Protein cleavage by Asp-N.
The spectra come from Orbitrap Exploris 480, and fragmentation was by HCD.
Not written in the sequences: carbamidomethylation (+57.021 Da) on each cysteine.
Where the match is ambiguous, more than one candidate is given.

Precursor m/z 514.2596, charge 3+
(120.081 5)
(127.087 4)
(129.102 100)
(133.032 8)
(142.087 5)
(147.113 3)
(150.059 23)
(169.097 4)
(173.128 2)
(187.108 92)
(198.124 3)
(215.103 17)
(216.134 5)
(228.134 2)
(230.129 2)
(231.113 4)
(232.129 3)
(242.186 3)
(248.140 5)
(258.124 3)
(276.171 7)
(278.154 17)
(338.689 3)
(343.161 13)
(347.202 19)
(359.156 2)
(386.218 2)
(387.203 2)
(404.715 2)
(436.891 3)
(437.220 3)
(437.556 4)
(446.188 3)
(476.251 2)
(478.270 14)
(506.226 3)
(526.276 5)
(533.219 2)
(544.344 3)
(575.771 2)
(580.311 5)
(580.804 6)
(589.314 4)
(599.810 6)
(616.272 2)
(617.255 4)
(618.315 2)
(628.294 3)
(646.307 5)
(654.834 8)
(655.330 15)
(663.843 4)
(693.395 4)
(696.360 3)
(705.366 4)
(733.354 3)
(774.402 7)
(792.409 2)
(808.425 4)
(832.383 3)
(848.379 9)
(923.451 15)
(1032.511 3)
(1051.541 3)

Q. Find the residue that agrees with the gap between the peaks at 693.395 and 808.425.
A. They sit 115.030 apart, and that matches aspartate (D) (residue mass 115.027).

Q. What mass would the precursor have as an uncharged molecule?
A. Taking the proton mass 1.00728 off the m/z and then multiplying by 3 gives 1539.757 Da.

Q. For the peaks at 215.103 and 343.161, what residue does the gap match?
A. A residue mass of 128.059, that of glutamine (Q), matches the observed gap of 128.058.

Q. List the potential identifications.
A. DVQFKN(+0.98)DSKSIKM
Reliability: 0.99

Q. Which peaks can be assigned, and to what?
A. a2 187.108, y1 150.059, y6 2+ 347.202, y2 278.154, b2 215.103, y11-NH3 2+ 655.330, y8 923.451, y4 478.270, b3 343.161, b7 848.379, y11-H2O 2+ 654.834, internal FK 276.171, y10 2+ 599.810, internal SK 216.134, Imm-F 120.081, y9 2+ 526.276, y6 693.395, y7 808.425, y11 2+ 663.843, y6-NH3 2+ 338.689, y9 1051.541, b6 733.354, internal FKN(+0.98)D 506.226, internal IK 242.186, internal KN(+0.98)DS 446.188, b12 2+ 696.360, internal SK-H2O 198.124, b10 2+ 575.771, internal VQ 228.134, y7 2+ 404.715, internal KN(+0.98)D 359.156

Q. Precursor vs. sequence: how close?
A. Expected m/z 514.2607; deviation -2.2 ppm.